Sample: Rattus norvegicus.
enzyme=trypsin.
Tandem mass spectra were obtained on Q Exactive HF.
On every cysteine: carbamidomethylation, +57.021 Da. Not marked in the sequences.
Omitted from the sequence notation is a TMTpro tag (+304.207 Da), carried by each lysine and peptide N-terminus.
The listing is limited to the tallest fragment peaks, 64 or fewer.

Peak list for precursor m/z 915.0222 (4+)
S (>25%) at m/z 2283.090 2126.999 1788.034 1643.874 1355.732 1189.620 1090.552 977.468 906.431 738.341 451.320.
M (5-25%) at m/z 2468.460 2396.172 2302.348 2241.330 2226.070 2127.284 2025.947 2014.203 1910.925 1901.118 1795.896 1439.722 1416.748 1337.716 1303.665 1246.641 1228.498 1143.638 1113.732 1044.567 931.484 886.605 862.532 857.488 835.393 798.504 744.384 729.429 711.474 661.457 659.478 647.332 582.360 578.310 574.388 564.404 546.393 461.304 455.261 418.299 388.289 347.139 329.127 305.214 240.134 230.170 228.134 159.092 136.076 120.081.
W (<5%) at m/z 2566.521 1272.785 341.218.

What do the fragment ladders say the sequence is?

The neutral mass calculated from the precursor m/z 915.0222 and charge 4+ is 3656.060 Da.

In the y series, reading runs from the C-terminus and begins at water plus a proton (19.018):
y1 451.320: +432.302 = K(+304.21)
y2 582.360: +131.040 = M
y3 729.429: +147.069 = F
y4 857.488: +128.059 = Q
y? 1355.732: +498.244 = an unassigned stretch
y? 1788.034: +432.302 = K(+304.21)
y? 1901.118: +113.084 = L/I
y? 2014.203: +113.085 = L/I
y? 2127.284: +113.081 = L/I
y? 2241.330: +114.046 = N
y? 2468.460: +227.130 = tentatively A + R, or L/I + N, or Q + V, order unknown
Final y -> MH+: 1188.61 = an unassigned stretch

In the b series, reading runs from the N-terminus and begins at a proton (1.007):
b? 578.310: +577.303 = tentatively C(+57.02) + L/I, or S + W, after taking off the terminal +304.21, order unknown
b? 738.341: +160.031 = C(+57.02)
b? 835.393: +97.052 = P
b? 906.431: +71.038 = A
b? 977.468: +71.037 = A
b? 1090.552: +113.084 = L/I
b? 1189.620: +99.068 = V
b? 1246.641: +57.021 = G
b? 1303.665: +57.024 = G
b? 1416.748: +113.083 = L/I
b? 1643.874: +227.126 = tentatively A + R, or L/I + N, or Q + V, order unknown
b? 2302.348: +658.474 = an unassigned stretch

The steps fix [gap 577.303]CPAALVGGLNLLLK[gap 498.244]QFMK, where a mass stands for residues that they leave open. I and L are not distinguished.

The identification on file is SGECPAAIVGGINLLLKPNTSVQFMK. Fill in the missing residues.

(tmtpro)-SGE accounts for the 577.303 gap (calc. 577.303).
PNTSV accounts for the 498.244 gap (calc. 498.244).
Whole peptide: calculated 3656.062 Da, measured 3656.060.

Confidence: 99%
Assignments: {"b7": 977.468, "y9": 1355.732, "b6": 906.431, "b8": 1090.552, "b4": 738.341, "y1": 451.320, "y10": 1788.034, "b14": 1643.874, "b9": 1189.620, "y11": 1901.118, "b5": 835.393, "y3": 729.429, "y12": 2014.203, "tag ion": 305.214, "y2": 582.360, "y4": 857.488, "b11": 1303.665, "int(CPA)": 329.127, "y14": 2241.330, "y17": 2468.460, "b17": 2302.348, "int(LLK)": 659.478, "b10": 1246.641, "imm(F)": 120.081, "int(LK)": 546.393, "b12": 1416.748, "b3": 578.310, "y13": 2127.284, "int(PAA)": 240.134, "int(IN)": 228.134, "y9-H2O": 1337.716, "int(INL)": 341.218}